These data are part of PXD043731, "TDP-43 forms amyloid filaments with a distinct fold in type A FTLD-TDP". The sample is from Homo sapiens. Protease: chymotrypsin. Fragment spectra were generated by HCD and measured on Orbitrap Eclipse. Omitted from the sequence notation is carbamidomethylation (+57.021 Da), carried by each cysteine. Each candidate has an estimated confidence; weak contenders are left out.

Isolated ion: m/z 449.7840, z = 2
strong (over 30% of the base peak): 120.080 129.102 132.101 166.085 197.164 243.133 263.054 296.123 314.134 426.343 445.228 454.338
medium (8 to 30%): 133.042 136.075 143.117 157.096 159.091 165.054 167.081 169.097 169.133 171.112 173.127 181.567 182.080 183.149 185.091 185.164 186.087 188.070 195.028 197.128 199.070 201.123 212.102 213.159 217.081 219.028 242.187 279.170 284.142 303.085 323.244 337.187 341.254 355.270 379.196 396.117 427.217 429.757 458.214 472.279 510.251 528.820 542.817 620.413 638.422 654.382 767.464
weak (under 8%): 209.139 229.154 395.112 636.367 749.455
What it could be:
  KLVIPSEL - 0.80
Measured neutral mass: 897.553 Da
Fragment matches: 132.10 y(1); 242.19 b(2); 243.13 y(2)-H2O; 296.12 int PSE-H2O; 314.13 int PSE; 323.24 b(3)-H2O; 341.25 b(3); 426.34 a(4); 427.22 y(4)-H2O; 445.23 y(4); 454.34 b(4); 620.41 b(6)-H2O; 638.42 b(6); 749.46 b(7)-H2O; 767.46 b(7)